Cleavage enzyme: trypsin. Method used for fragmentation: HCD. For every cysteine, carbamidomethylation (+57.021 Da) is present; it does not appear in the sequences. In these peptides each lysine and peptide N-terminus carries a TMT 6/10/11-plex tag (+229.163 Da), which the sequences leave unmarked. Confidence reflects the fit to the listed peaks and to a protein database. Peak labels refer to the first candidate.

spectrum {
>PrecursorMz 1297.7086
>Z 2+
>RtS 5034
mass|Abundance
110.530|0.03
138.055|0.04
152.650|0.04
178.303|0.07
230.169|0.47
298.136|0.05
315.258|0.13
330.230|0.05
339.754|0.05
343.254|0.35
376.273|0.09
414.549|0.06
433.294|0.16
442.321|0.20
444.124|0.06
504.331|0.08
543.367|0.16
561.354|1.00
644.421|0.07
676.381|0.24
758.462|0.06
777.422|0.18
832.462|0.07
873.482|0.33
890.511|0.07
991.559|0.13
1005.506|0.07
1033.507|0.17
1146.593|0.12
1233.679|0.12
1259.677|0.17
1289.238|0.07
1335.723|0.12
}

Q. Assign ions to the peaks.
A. intact tag (230.169); a1 (315.258); b1 (343.254); y1 (376.273); y2 (433.294); b2 (442.321); y3 (504.331); b3 (543.367); y4 (561.354); b4 (644.421); y5 (676.381); b5 (758.462); y6 (777.422); b6 (873.482); y7 (890.511); y8 (991.559); b7 (1033.507); b8 (1146.593); b9 (1259.677); y12 (1335.723)

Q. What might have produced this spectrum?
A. LVTTNDCILSSAVTLTN(+0.98)GAGK (confidence 99%)

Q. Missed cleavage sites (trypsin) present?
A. None.

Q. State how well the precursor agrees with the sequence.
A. Computed m/z 1297.7092, giving -0.5 ppm error.

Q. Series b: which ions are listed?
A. b1, b2, b3, b4, b5, b6, b7, b8 and b9.

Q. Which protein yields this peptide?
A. Protein phosphatase 1 regulatory subunit 21 (Ppp1r21, Q3TDD9, Mus musculus), residues 462 to 482.